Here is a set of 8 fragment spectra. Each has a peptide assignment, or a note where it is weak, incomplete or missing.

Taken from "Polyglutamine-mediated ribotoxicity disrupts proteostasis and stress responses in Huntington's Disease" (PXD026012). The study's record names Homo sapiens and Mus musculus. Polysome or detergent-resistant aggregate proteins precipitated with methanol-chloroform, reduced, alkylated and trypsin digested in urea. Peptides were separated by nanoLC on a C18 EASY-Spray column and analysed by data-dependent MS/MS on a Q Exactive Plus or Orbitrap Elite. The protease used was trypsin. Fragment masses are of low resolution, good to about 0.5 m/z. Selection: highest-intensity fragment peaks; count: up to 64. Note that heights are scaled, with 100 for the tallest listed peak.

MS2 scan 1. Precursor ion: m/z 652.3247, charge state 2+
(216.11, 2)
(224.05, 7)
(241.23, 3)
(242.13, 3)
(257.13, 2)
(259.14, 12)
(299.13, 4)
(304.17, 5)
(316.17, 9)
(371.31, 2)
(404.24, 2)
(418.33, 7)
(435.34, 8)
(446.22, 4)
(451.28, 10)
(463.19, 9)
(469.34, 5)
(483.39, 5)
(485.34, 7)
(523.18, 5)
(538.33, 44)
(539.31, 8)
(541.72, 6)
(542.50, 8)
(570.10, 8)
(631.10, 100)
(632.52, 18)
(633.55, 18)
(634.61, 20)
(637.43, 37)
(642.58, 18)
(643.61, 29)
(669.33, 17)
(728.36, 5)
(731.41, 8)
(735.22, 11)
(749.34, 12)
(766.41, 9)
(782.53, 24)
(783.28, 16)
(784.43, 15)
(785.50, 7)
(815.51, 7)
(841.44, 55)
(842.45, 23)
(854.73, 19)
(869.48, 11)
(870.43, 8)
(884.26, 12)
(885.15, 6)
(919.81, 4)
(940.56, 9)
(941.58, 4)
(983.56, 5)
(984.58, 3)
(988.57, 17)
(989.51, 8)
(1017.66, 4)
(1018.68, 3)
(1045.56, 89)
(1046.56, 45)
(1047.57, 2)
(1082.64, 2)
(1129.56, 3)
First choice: (+43.01)-SKGFGFVSFER - 60% / SK(+43.01)GFGFVSFER - 30%
Assignments (best match):
mz,ion
1045.56,y9+
841.44,y7+
1046.56,y9+ 13C
538.33,y4+
637.43,y5+
643.61,p-H2O++
842.45,y7+ 13C
988.57,y8+
784.43,y6+
749.34,b7-NH3+
259.14,b2+
451.28,y3+
463.19,b4+
766.41,b7+
316.17,b3+
539.31,y4+ 13C
989.51,y8+ 13C
435.34,a4+
785.50,y6+ 13C
983.56,b9-NH3+
304.17,y2+
299.13,b3-NH3+
446.22,b4-NH3+
242.13,b2-NH3+
984.58,b9-NH3+ 13C
241.23,b2-H2O+
1129.56,b10+

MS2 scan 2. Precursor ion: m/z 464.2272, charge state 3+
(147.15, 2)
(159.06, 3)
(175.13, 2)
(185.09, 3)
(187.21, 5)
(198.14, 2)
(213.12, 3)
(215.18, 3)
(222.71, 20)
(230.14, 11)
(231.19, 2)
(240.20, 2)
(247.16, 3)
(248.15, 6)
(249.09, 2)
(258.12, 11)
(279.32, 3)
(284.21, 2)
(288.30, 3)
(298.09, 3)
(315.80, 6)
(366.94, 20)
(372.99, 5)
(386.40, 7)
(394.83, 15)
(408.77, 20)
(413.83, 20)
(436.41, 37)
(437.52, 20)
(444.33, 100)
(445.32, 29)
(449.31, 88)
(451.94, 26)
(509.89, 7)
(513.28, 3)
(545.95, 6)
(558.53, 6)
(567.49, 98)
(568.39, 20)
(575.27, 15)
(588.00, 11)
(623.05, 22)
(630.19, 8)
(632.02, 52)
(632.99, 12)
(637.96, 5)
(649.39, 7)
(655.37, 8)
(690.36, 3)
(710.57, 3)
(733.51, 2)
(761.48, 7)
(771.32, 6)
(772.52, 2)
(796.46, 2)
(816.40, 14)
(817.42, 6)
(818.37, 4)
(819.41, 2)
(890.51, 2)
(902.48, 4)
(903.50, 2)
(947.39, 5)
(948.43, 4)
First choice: (+57.02)-AEDKEWMPVTK - 80%
Assignments:
mz,ion
444.33,y4+
567.49,y9++
632.02,y10++
445.32,y4+ 13C
623.05,b10++ or y10-H2O++
408.77,b6++
222.71,y4++
575.27,y5+
816.40,b6+
230.14,a2+ or y2-H2O+
258.12,b2+
630.19,b5+
509.89,y8++
761.48,y6+
817.42,b6+ 13C
248.15,y2+
315.80,b5++
947.39,b7+
948.43,b7+ 13C
288.30,y5++
159.06,Imm-W
147.15,y1+
890.51,y7+

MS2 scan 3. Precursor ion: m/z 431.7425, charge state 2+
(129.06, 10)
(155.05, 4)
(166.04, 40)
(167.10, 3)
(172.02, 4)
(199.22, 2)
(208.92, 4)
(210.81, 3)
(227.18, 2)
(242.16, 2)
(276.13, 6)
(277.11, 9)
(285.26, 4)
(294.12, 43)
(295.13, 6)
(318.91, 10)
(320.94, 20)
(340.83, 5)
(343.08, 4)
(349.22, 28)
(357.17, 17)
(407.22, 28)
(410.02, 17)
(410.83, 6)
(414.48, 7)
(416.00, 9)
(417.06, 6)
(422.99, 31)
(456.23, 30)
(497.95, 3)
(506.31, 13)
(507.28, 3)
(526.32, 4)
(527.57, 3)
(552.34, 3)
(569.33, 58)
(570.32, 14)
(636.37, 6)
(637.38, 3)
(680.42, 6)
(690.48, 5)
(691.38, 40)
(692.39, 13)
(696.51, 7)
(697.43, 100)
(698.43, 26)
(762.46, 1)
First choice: (+43.01)-KGQVIQF - 75% / K(+43.01)GQVIQF - 15%
Assignments (best match):
mz,ion
697.43,b6+
569.33,b5+
294.12,y2+
691.38,y6+
166.04,y1+
422.99,p-H2O++
456.23,b4+
407.22,y3+
349.22,b6++
698.43,b6+ 13C
357.17,b3+
570.32,b5+ 13C
692.39,y6+ 13C
506.31,y4+
277.11,y2-NH3+
276.13,y2-H2O+
680.42,b6-NH3+
172.02,b1+
552.34,b5-NH3+
507.28,y4+ 13C

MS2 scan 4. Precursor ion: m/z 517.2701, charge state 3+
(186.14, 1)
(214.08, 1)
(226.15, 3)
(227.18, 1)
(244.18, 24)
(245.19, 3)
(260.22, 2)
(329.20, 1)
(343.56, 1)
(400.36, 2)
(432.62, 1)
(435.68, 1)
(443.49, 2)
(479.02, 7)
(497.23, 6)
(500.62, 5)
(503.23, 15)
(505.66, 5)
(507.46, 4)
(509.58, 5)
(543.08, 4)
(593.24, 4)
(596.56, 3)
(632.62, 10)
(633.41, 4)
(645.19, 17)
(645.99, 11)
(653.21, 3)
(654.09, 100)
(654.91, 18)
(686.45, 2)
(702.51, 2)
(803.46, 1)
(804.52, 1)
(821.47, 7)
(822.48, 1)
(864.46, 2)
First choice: SQRYESLK(+43.01)GVDPK - 75%
Assignments:
mz,ion
654.09,b11++
244.18,y2+
645.19,b11-H2O++ or b11-NH3++
497.23,y5-H2O+
226.15,y2-H2O+
596.56,b10++
400.36,y7++
686.45,y6+
864.46,b7+

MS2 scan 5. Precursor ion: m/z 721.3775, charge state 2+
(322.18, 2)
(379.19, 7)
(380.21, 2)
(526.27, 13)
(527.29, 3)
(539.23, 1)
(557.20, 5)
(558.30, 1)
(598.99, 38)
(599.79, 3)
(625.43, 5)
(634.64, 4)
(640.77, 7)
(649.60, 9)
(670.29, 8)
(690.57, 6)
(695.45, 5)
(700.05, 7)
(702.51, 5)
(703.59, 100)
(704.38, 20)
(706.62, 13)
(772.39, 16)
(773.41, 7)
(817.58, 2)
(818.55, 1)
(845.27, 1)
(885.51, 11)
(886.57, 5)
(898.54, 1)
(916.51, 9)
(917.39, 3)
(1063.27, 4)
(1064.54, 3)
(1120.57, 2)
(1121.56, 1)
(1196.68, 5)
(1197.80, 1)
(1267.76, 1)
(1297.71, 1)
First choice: (+43.01)-TTPDVIFVFGFR - 90%
Assignments:
mz,ion
598.99,y10++
772.39,y6+
526.27,y4+
885.51,y7+
649.60,y11++
916.51,b8+
670.29,b6+
379.19,y3+
773.41,y6+ 13C
557.20,b5+
1196.68,y10+
886.57,y7+ 13C
625.43,y5+
917.39,b8+ 13C
527.29,y4+ 13C
322.18,y2+
817.58,b7+
1120.57,b10+
380.21,y3+ 13C
558.30,b5+ 13C
818.55,b7+ 13C
1197.80,y10+ 13C
1121.56,b10+ 13C
898.54,b8-H2O+
539.23,b5-H2O+
1297.71,y11+

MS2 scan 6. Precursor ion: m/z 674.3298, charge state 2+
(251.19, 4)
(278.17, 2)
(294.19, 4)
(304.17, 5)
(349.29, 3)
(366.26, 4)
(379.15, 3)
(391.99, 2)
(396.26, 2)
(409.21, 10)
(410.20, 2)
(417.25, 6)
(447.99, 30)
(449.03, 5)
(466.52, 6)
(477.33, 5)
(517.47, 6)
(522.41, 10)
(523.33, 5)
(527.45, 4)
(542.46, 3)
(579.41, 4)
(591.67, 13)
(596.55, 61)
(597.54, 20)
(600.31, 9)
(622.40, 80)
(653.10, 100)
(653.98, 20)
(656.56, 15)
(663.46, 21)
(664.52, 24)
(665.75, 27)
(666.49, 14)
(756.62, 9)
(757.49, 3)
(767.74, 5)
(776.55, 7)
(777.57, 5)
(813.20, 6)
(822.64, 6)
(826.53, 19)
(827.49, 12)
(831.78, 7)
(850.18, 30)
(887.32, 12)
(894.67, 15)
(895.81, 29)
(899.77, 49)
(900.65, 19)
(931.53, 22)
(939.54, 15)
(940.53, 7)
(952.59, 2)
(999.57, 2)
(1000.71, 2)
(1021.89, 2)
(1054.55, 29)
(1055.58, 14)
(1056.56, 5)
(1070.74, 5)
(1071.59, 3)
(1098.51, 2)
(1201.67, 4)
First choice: (+43.01)-LHDLYWQAMK - 90%
Assignments:
mz,ion
596.55,y9++
1054.55,y8+
663.46,y5+
826.53,y6+
939.54,y7+
1055.58,y8+ 13C
827.49,y6+ 13C
409.21,b3+
522.41,b4+
940.53,y7+ 13C
477.33,y4+
294.19,b2+
1201.67,b9+
349.29,y3+
278.17,y2+
410.20,b3+ 13C
999.57,b7+

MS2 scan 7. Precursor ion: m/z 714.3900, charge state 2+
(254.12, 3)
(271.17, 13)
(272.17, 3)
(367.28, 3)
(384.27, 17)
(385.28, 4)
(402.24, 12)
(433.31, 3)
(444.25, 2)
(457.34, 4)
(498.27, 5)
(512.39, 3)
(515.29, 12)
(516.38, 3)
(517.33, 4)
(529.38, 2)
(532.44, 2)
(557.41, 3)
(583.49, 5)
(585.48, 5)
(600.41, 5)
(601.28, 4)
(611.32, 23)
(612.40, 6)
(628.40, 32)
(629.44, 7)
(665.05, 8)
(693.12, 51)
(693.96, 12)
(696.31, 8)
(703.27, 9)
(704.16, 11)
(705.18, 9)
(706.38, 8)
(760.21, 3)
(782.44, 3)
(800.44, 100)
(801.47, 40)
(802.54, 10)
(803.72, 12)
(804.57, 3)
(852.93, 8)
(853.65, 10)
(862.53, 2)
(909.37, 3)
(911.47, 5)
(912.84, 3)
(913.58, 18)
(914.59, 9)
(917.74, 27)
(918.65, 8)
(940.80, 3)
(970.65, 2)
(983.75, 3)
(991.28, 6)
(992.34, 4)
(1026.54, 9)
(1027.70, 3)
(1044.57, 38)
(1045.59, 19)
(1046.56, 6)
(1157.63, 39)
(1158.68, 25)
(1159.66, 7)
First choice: VK(+43.01)IMLPWDPTGK - 85%
Assignments:
mz,ion
800.44,y7+
801.47,y7+ 13C
1157.63,y10+
1044.57,y9+
628.40,b5+
1158.68,y10+ 13C
611.32,b5-NH3+
1045.59,y9+ 13C
913.58,y8+
384.27,b3+
271.17,b2+
402.24,y4+
515.29,b4+
703.27,y6+
914.59,y8+ 13C
1026.54,b8+
665.05,y11++
629.44,b5+ 13C
612.40,b5-NH3+ 13C
600.41,a5+
498.27,b4-NH3+
911.47,b7+
517.33,y5+
457.34,y8++
367.28,b3-NH3+
1027.70,b8+ 13C
782.44,y7-H2O+
516.38,b4+ 13C
254.12,b2-NH3+

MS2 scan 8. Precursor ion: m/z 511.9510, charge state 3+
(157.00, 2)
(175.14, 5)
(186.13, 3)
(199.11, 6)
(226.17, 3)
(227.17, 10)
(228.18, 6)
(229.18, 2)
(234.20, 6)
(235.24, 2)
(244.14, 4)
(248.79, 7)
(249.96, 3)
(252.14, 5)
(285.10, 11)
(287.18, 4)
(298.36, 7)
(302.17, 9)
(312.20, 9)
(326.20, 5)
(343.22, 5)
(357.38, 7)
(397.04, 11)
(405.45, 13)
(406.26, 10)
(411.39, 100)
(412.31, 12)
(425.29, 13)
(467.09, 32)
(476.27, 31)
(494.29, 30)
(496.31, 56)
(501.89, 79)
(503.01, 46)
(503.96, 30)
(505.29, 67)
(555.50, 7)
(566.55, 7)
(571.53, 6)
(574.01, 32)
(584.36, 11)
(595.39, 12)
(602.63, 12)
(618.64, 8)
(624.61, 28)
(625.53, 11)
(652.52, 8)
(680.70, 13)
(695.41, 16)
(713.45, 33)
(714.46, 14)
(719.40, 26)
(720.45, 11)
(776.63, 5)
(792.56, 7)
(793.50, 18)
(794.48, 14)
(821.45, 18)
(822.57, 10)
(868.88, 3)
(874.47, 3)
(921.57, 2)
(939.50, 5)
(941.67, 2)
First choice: TGKTPVEPEVAIHR - 99%
Assignments:
mz,ion
411.39,y7++
496.31,y4+
713.45,b7+
574.01,y10++
624.61,y11++
821.45,y7+
695.41,b7-H2O+
714.46,b7+ 13C
425.29,y3+
680.70,b13++
595.39,y5+
584.36,b6+
822.57,y7+ 13C
312.20,y2+
555.50,b11++
298.36,y5++
357.38,b7++
248.79,y4++
939.50,b9+
175.14,y1+
287.18,b3+
921.57,b9-H2O+